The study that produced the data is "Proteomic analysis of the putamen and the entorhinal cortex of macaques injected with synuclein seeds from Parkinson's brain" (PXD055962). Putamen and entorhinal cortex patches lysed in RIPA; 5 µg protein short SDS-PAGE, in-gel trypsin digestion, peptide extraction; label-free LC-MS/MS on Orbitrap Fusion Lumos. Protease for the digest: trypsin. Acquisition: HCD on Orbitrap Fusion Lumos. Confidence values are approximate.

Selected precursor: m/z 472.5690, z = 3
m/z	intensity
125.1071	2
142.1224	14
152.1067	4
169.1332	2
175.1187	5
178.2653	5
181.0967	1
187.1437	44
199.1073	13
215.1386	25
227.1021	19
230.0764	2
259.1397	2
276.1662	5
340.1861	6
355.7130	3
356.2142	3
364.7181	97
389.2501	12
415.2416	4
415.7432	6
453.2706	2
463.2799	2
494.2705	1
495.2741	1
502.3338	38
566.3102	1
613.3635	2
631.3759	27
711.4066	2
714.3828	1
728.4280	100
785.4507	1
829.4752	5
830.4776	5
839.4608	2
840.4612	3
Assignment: KYEYDPNFAIR
Probability correct: 60%
Alternative assignments: none
Ion assignments: 175.1187 -> y(1)
Likely also present: ITPELLTR (2+, m/z 471.78): 215.1386 -> b(2), 276.1662 -> y(2), 389.2501 -> y(3), 502.3338 -> y(4), 631.3759 -> y(5), 728.4280 -> y(6), 829.4752 -> y(7)